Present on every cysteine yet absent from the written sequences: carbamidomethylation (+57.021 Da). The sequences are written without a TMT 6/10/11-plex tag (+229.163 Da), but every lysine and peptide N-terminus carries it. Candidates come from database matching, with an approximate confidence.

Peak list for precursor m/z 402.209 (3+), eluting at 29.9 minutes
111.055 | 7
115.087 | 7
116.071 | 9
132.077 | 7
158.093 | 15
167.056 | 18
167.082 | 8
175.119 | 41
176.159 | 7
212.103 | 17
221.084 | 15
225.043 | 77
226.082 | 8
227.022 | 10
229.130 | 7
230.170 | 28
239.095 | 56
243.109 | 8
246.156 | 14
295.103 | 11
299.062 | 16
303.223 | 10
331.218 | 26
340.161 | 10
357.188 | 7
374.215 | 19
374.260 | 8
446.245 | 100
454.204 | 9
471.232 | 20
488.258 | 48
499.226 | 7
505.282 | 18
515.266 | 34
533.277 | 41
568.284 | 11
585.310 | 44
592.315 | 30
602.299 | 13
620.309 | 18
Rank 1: TDSSPNQAR (0.99)
Calculated mass: 1203.6047 Da | Bonds covered: 8 of 8 | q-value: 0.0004 | From protein: Polypyrimidine tract-binding protein 1 (PTBP1, P26599) | Organism: Homo sapiens | Precursor neutral mass: 1203.605 Da | Stretches of unproven order: none
Peak identities: [(175.119, "y1"), (246.156, "y2"), (374.215, "y3"), (488.258, "y4"), (585.310, "y5"), (331.218, "b1"), (446.245, "b2"), (533.277, "b3"), (620.309, "b4"), (158.093, "y1-NH3"), (229.130, "y2-NH3"), (357.188, "y3-NH3"), (471.232, "y4-NH3"), (568.284, "y5-NH3"), (515.266, "b3-H2O"), (602.299, "b4-H2O"), (303.223, "a1"), (505.282, "a3"), (592.315, "a4"), (212.103, "internal PN"), (243.109, "internal NQ"), (340.161, "internal PNQ"), (230.170, "intact tag")]

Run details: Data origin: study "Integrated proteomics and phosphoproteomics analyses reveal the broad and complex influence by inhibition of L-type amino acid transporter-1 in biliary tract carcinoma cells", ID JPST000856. The sample derives from Homo sapiens. Recorded for this sample: strain: KKU-213; material: biliary tract cancer cells; extract: whole proteome. The protein sample was treated with trypsin for digestion. The mass spectrometer was Q Exactive.